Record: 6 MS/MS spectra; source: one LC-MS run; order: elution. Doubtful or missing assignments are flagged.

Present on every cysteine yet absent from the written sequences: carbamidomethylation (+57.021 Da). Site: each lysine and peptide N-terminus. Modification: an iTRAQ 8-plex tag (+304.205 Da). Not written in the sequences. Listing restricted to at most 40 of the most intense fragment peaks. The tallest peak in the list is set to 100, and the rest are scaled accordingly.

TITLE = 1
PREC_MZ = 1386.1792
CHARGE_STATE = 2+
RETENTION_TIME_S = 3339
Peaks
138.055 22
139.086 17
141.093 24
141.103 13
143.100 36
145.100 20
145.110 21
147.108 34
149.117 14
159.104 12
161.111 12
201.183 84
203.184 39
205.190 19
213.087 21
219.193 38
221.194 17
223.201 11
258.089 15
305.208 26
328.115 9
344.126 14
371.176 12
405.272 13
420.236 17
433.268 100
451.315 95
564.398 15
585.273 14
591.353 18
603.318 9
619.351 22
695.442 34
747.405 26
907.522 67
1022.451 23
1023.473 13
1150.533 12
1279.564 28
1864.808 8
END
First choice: QWQCDQEPCLVDPDMIK as its M+1 isotope (secure)
Intensity explained: 50%; Measured neutral mass: 2770.344 Da (M+1 peak)
Peak assignments:
213.087,DP internal
258.089,PC internal
328.115,DPD internal
344.126,PDM internal
371.176,PCL internal
405.272,a1
433.268,b1
451.315,y1
564.398,y2
591.353,a2
619.351,b2
695.442,y3
747.405,b3
907.522,y5
1022.451,b5
1150.533,b6
1279.564,b7

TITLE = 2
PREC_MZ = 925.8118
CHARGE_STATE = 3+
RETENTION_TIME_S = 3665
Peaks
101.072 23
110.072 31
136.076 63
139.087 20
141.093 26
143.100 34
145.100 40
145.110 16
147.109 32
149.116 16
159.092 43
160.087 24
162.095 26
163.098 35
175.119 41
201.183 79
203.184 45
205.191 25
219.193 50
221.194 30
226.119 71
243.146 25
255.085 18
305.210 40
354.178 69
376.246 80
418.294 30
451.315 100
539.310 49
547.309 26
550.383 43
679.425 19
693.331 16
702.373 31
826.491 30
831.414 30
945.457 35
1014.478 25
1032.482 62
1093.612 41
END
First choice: AYYENSPQQVFSTEFEVK as its M+1 isotope (secure)
Intensity explained: 45%; Measured neutral mass: 2774.414 Da (M+1 peak)
Peak assignments:
101.072,Q immonium
136.076,Y immonium
305.210,intact tag
354.178,PQQ internal
376.246,b1
451.315,y1
539.310,b2
550.383,y2
679.425,y3
702.373,b3
826.491,y4
831.414,b4
945.457,b5
1014.478,b6-H2O
1032.482,b6

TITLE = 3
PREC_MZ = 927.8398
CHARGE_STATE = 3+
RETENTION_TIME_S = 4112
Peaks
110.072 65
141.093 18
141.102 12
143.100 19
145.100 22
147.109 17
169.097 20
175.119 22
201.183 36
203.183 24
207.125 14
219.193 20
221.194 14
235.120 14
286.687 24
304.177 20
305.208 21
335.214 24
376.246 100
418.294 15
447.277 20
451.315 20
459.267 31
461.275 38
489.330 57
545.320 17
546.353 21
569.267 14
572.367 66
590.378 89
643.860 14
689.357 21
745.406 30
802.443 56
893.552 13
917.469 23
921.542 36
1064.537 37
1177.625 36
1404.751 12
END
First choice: AITPPHPASQANIIFDITEGNLR as its M+2 isotope (secure)
Intensity explained: 71%; Measured neutral mass: 2780.498 Da (M+2 peak)
Peak assignments:
110.072,H immonium
141.102,PA-CO internal
169.097,PA internal
175.119,y1
207.125,PH-CO internal
235.120,PH internal
376.246,b1
459.267,y4
461.275,b6^2
489.330,b2
545.320,b8^2
569.267,PASQAN internal
572.367,b3-H2O
590.378,b3
643.860,b10-H2O^2
689.357,y6
745.406,b12^2
802.443,y7
893.552,a6
917.469,y8
921.542,b6
1064.537,y9
1177.625,y10
1404.751,y12

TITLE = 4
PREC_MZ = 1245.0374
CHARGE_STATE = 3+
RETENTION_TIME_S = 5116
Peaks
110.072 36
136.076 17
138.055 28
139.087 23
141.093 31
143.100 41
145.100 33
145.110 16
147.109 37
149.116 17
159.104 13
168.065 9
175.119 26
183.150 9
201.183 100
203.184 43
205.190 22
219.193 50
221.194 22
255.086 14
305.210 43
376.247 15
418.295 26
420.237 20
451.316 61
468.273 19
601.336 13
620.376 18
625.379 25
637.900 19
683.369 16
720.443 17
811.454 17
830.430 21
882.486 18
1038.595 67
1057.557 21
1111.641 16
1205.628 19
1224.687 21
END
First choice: KLNNLTFLYLDHNALESVPLNLPESLR as its M+1 isotope (uncertain)
Measured neutral mass: 3732.090 Da (M+1 peak)
Peak assignments:
110.072,H immonium
136.076,Y immonium
175.119,y1
305.210,intact tag
601.336,y5
637.900,b6-H2O^2
720.443,b7^2
1038.595,y9
1224.687,y11

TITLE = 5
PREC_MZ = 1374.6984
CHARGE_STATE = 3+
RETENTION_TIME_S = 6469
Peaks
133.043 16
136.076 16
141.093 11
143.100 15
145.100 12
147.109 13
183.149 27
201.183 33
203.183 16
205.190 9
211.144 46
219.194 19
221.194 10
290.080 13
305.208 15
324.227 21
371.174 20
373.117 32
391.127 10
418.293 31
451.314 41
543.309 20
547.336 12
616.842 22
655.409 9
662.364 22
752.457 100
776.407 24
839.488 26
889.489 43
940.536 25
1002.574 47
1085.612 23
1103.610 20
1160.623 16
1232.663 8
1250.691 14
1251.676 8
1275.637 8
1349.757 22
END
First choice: IEDNLITFVCETATSSCPLIYLDGYTSPGFK as its M+2 isotope (secure)
Intensity explained: 77%; Measured neutral mass: 4121.073 Da (M+2 peak)
Peak assignments:
133.043,C(cam) immonium
136.076,Y immonium
183.149,PL-CO internal
211.144,PL internal
290.080,CE internal
324.227,PLI internal
371.174,CPL internal
373.117,CET-H2O internal
391.127,CET internal
418.293,b1
451.314,y1
547.336,b2
655.409,y3
662.364,b3
752.457,y4
776.407,b4
839.488,y5
889.489,b5
940.536,y6
1002.574,b6
1085.612,b7-H2O
1103.610,b7
1160.623,y8
1250.691,b8
1275.637,y9
1349.757,b9

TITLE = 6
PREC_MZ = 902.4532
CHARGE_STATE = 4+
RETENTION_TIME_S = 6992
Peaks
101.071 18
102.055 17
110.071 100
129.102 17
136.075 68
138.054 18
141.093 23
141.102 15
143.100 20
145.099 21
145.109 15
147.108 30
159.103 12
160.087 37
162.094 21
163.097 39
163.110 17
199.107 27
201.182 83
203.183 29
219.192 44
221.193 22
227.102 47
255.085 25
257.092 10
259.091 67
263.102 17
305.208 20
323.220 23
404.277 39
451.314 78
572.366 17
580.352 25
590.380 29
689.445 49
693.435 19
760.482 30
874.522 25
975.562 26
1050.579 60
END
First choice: VSVVANTPSGPVEAFDFDEYQPEMLEK (probable)
Error: -6.2 ppm; Intensity explained: 40%; Measured neutral mass: 3605.784 Da
Peak assignments:
101.071,Q immonium
102.055,E immonium
136.075,Y immonium
305.208,intact tag
404.277,b1
451.314,y1
572.366,b3-H2O
580.352,y2
590.380,b3
689.445,b4
693.435,y3
760.482,b5
874.522,b6
975.562,b7
1050.579,y6

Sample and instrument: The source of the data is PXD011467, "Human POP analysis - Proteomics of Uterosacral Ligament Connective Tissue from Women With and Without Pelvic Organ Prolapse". Species of origin: Homo sapiens. Sample conditions: material: uterosacral ligament connective tissue. For digestion, trypsin was used. Data were collected on Q Exactive.